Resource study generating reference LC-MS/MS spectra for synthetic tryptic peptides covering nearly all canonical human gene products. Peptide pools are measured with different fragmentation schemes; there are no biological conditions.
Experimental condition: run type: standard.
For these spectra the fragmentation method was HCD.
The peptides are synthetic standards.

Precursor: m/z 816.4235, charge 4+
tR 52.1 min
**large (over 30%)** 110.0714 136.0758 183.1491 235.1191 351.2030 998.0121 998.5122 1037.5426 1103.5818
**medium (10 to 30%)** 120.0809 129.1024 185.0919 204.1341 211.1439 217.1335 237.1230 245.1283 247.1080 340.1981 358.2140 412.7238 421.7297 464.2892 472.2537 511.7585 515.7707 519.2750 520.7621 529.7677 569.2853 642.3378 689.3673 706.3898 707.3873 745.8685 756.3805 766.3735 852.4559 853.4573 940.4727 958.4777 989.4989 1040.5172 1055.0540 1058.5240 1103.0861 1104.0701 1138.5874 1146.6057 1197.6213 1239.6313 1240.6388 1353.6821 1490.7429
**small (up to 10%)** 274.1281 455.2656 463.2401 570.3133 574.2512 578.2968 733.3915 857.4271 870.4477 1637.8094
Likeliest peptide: HPGKTSVYTSPLPFIFHNTTPSFNQLFGK
Match confidence: 99%
PTMs: none | Monoisotopic mass: 3261.6611 Da | Matched intensity: 82% | Bonds covered: 18 of 28 | Measured neutral mass: 3261.665 Da | Order not shown by the fragments: H1-P2, G3-V7, P13-I15, P21-S22, N24-Q25, G28-K29
Fragment assignments: 110.0714 (imm. H) | 120.0809 (imm. F) | 129.1024 (y1-H2O) | 136.0758 (imm. Y) | 183.1491 (internal-PL-CO) | 185.0919 (internal-SP) | 204.1341 (y2) | 211.1439 (internal-PL) | 217.1335 (internal-PF-CO) | 235.1191 (b2) | 245.1283 (internal-PF) | 274.1281 (b3-H2O) | 351.2030 (y3) | 358.2140 (internal-LPF) | 455.2656 (internal-PLPF) | 464.2892 (y4) | 519.2750 (y9++) | 520.7621 (b10-H2O++) | 529.7677 (b10++) | 569.2853 (b11-H2O++) | 578.2968 (b11++) | 642.3378 (internal-PFIFH) | 689.3673 (b7-H2O) | 706.3898 (y6) | 707.3873 (b7) | 745.8685 (y13++) | 756.3805 (internal-PFIFHN) | 853.4573 (y7) | 870.4477 (b8) | 989.4989 (y17-NH3++) | 998.0121 (y17++) | 998.5122 (y17++ 13C) | 1037.5426 (y9) | 1040.5172 (b10-H2O) | 1058.5240 (b10) | 1103.0861 (y19++) | 1103.5818 (y19++ 13C) | 1138.5874 (y10) | 1146.6057 (y20++) | 1239.6313 (y11) | 1240.6388 (y11 13C) | 1353.6821 (y12) | 1490.7429 (y13) | 1637.8094 (y14)